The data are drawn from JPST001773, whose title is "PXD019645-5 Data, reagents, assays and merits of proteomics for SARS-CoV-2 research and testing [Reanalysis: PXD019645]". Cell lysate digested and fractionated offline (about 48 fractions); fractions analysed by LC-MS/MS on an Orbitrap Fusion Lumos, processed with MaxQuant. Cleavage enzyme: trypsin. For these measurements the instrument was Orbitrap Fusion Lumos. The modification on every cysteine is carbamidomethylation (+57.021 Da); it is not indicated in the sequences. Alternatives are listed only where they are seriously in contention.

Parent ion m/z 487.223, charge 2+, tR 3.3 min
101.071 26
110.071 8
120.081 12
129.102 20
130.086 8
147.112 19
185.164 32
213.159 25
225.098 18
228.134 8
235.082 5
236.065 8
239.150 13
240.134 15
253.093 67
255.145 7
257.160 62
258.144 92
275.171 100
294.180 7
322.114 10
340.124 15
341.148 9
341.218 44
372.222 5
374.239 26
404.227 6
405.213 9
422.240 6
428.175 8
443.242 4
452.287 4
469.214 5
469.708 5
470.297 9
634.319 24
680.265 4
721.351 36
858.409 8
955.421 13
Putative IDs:
  DHSPDQFK [very strong]
Modified residues: none | Molecular formula: C42H60N12O15 | Theoretical neutral mass: 972.4301 Da | Intensity explained: 41%
Peaks accounted for: [(253.093, "b2"), (721.351, "y6"), (101.071, "immonium Q"), (634.319, "y5"), (129.102, "y1-H2O"), (147.112, "y1"), (225.098, "a2"), (340.124, "b3"), (120.081, "immonium F"), (322.114, "b3-H2O"), (341.148, "internal PDQ"), (405.213, "y3-NH3"), (110.071, "immonium H"), (428.175, "internal SPDQ"), (130.086, "y1-NH3"), (858.409, "y7"), (294.180, "y2"), (404.227, "y3-H2O"), (422.240, "y3"), (235.082, "b2-H2O"), (680.265, "b6")]